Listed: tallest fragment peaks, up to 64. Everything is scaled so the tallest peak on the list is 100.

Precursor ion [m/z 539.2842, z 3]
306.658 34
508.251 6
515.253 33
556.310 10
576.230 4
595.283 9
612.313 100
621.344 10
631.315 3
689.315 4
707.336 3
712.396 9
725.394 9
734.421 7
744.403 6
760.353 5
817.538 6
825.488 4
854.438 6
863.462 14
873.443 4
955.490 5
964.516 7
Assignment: AILSEFTEIPPENR
Probability: 0.90
Mods: none | Theoretical neutral mass: 1614.8253 Da | Mass error: +3.4 ppm | Bonds covered: 5 of 13 | Precursor neutral mass: 1614.831 Da
Peak labels:
ion	m/z
y5++	306.658
y4	515.253
y5-NH3	595.283
y5	612.313
y6	725.394
b7-H2O	744.403
y7	854.438
b8-H2O	873.443
y8	955.490

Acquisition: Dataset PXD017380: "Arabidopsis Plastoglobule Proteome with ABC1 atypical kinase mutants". The sample was sourced from Arabidopsis thaliana. Sample details: strain: Col-0; time: 2.5 weeks growth; medium: soil, 16 hour photoperiod. Enzyme: trypsin. Instrument of acquisition: Q Exactive.